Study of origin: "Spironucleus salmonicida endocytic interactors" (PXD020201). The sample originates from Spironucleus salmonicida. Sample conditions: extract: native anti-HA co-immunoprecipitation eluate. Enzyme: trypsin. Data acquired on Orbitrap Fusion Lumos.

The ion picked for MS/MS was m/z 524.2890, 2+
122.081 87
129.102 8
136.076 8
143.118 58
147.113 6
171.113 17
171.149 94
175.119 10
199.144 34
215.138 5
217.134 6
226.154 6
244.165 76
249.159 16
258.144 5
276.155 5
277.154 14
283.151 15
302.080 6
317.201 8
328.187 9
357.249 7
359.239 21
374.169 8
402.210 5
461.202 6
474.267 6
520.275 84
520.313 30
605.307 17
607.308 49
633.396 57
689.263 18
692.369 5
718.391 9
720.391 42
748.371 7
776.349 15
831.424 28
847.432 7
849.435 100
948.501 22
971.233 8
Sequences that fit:
1. VVELSPFEK, very high
Calculated monoisotopic mass: 1046.5648 Da; Intensity explained: 48%; Bond coverage: 7 of 8; Protein: GTP-binding protein (SS50377_18485, V6LN87); Protein positions: 146-154; Neutral mass: 1046.563 Da
Matched peaks:
* 849.44 = y7
* 171.15 = a2
* 520.28 = y4
* 607.31 = y5
* 720.39 = y6
* 199.14 = b2
* 831.42 = y7-H2O
* 948.50 = y8
* 328.19 = b3
* 129.10 = y1-H2O
* 374.17 = int PFE
* 147.11 = y1
* 461.20 = int SPFE
* 276.16 = y2
* 258.14 = y2-H2O